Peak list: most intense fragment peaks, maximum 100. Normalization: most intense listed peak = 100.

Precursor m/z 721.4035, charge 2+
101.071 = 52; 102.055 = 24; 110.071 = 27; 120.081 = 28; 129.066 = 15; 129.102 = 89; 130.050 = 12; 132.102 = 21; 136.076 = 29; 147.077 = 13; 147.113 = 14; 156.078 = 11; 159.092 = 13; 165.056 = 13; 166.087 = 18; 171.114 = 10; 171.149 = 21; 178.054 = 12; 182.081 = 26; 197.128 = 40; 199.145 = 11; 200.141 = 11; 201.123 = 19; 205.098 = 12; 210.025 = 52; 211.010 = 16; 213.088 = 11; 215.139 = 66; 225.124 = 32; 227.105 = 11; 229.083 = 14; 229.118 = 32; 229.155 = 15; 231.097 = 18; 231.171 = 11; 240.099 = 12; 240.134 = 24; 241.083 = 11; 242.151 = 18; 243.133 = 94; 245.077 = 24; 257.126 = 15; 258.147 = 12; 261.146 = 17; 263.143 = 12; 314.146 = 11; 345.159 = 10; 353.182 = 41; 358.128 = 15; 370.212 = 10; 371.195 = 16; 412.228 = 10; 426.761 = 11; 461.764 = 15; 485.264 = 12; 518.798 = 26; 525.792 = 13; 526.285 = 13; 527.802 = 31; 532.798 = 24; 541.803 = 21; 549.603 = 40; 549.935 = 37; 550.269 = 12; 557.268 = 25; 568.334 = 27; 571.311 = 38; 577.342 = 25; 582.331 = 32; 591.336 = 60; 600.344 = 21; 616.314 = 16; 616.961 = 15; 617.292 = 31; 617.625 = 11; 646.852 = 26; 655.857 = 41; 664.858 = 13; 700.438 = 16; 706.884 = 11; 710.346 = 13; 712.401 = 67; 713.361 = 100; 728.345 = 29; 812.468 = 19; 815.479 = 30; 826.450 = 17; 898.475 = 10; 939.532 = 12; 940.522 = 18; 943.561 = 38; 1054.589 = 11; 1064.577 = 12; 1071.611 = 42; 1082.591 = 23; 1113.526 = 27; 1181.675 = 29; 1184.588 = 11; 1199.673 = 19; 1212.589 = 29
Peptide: ELQQKDRALVEL (high, 99%)
Calculated mass: 1440.7936 Da
Explained intensity: 38%
Bond coverage: 9 of 11
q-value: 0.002
Cleavage: one end was not made by the enzyme
Identified fragments: {"y1": 132.102, "y2": 261.146, "y6": 700.438, "y8": 943.561, "y9": 1071.611, "y10": 1199.673, "y10^2": 600.344, "b2": 243.133, "b3": 371.195, "b7": 898.475, "b8^2": 485.264, "b9": 1082.591, "b9^2": 541.803, "b10": 1181.675, "b10^2": 591.336, "b11^2": 655.857, "y9-17": 1054.589, "y9-17^2": 527.802, "b2-18": 225.124, "b3-18": 353.182, "b9-18": 1064.577, "b9-18^2": 532.798, "b10-18^2": 582.331, "b11-18^2": 646.852, "a1": 102.055, "a2": 215.139, "p-18^2": 712.401, "int(LQQ)": 370.212, "Q immonium": 101.071}

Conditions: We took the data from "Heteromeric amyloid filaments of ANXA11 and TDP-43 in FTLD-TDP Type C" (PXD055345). Species sampled: Homo sapiens. The sample was digested using chymotrypsin. The fragmentation method was HCD, and the measurements were made on Q Exactive Plus.